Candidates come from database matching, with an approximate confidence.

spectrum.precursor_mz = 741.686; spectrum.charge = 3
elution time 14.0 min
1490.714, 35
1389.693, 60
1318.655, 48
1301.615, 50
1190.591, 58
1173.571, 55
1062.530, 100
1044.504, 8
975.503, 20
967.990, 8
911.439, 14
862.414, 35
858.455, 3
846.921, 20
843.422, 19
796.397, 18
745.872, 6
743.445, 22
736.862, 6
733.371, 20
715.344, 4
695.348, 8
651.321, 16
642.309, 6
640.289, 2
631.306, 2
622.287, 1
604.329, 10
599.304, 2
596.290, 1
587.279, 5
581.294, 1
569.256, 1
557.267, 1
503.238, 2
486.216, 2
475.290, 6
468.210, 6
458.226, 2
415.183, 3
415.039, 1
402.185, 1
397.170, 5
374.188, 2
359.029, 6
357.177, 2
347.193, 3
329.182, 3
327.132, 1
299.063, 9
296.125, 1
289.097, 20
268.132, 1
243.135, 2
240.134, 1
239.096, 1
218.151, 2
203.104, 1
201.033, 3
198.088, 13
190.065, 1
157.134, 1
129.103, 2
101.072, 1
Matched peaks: y2+ +AK 218.15; y3+ +E 347.19; y4+ +K 475.29; y5+ +E 604.33; y6+ +E 733.37; y7+ +E 862.41; y8+ +L 975.50; y9+ +S 1062.53; y10+ +Q 1190.59; y11+ +Q 1318.66; y12+ +A 1389.69; y12++ 695.35; y13++ +T 745.87; y14++ +T 796.40; y15++ +T 846.92; y16++ +E 911.44; y17++ +L 967.99; b3+ +GC(+57.02)A 289.10; b4+ +L 402.19; y1-H2O+ 129.10; y3-H2O+ 329.18; y10-NH3+ 1173.57; y10-NH3++ 587.28; y11-NH3+ 1301.62; y11-NH3++ 651.32; y13-H2O++ 736.86; a2+ 190.07; a4+ 374.19; internal TT 203.10; internal LE 243.14; internal QSLE 458.23; Imm-Q 101.07
Likeliest peptide: GC(+57.02)ALETTTAQQSLEEEKEAK
Match confidence: near certain
Also possible: none in contention
Modifications: carbamidomethylation on C2
Elemental formula: C90H151N25O38S
Theoretical neutral mass: 2222.0373 Da
Explained intensity: 78%
Bonds covered: 16 of 19
Source protein: Corepressor complex CRC230 (BN1205_106750, A0A0F7V117)
Measured neutral mass: 2222.036 Da
Order not shown by the fragments: G1-A3, A19-K20

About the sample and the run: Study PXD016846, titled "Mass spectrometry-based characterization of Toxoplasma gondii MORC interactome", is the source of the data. Species in the dataset: Toxoplasma gondii RH and Toxoplasma gondii PRU. Sample conditions: genotype: HA-Flag-tagged MORC, ku80 knockout; material: parasite cell extract, affinity purified eluate gel band; treatment: anti-FLAG pull-down of MORC. Peptides were generated by digestion with trypsin.